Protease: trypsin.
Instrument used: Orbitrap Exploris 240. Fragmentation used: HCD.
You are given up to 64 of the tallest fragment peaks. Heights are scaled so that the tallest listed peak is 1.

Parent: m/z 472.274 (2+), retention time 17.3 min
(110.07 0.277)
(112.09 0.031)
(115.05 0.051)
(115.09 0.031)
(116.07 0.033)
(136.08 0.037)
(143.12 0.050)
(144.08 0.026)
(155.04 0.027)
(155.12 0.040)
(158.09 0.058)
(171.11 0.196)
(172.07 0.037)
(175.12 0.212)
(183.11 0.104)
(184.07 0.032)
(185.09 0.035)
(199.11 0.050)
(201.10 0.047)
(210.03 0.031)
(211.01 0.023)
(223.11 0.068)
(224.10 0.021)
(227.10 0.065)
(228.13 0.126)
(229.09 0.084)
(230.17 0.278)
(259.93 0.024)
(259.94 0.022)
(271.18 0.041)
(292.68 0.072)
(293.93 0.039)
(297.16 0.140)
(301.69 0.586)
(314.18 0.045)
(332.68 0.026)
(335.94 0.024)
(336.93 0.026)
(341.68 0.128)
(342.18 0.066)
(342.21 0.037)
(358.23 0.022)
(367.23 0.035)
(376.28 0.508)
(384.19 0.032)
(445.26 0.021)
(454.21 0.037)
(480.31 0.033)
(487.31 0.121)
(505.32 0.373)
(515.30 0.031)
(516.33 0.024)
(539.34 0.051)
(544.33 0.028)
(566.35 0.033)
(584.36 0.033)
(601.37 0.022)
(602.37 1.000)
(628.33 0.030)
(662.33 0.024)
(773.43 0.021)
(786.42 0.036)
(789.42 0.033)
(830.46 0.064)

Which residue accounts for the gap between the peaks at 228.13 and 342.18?
gap=114.05; residue=asparagine (N); residue mass=114.04

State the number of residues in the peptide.
Length: 7 residues.

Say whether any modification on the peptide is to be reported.
Yes, specifically a TMT 6/10/11-plex tag on K7.

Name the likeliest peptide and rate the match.
LGGNPEK(tmt)
Posterior probability: 99%

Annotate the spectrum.
int. GG = 115.05, a2 = 143.12, int. GN-CO = 144.08, b2 = 171.11, int. GN = 172.07, int. PE-CO = 199.11, int. PE = 227.10, b3 = 228.13, int. GGN = 229.09, whole tag = 230.17, a4 = 314.18, b4 = 342.18, y1 = 376.28, y2-H2O = 487.31, y2 = 505.32, y3-H2O = 584.36, y3 = 602.37, y5 = 773.43, y6 = 830.46

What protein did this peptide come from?
Cytoplasmic aconitate hydratase (Aco1, P28271), residues 107 to 113.

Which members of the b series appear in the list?
b2, b3 and b4.

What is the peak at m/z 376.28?
Ion y1 is the peak at m/z 376.28: the last residue (K), charge 1+.

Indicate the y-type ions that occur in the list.
y1, y2, y3, y5 and y6.